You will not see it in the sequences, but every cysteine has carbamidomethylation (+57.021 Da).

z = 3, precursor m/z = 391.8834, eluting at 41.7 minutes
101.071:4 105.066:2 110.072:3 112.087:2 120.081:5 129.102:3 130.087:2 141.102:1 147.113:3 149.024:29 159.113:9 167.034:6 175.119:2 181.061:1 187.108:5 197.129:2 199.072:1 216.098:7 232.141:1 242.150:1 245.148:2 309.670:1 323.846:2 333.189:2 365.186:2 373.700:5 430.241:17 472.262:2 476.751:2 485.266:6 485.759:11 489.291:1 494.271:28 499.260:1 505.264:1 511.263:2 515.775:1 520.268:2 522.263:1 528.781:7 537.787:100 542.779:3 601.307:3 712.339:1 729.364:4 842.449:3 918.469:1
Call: VSQLQERTGR
Chance of being right: 0.99
Close rivals: none close
Error: +1.9 ppm
Explained intensity: 74%
Backbone bonds with an ion: 9 of 9
Species: Homo sapiens
Neutral mass: 1172.628 Da
Assigned peaks:
175.119 y1 +R
232.141 y2 +G
333.189 y3 +T
489.291 y4 +R
245.148 y4^2+
309.670 y5^2+ +E
373.700 y6^2+ +Q
430.241 y7^2+ +L
494.271 y8^2+ +Q
537.787 y9^2+ +S
187.108 b2 +VS
472.262 y4-17
601.307 y5-17
729.364 y6-17
365.186 y6-17^2+
842.449 y7-17
485.266 y8-18^2+
485.759 y8-17^2+
528.781 y9-18^2+
159.113 a2
216.098 internal-SQ
242.150 internal-QL
101.071 Imm-Q
112.087 Imm-R-17

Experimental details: Species sampled: Homo sapiens. Experimental condition: method: Q Exactive, LC-MS/MS. The enzyme used for digestion was trypsin. Fragmentation by HCD.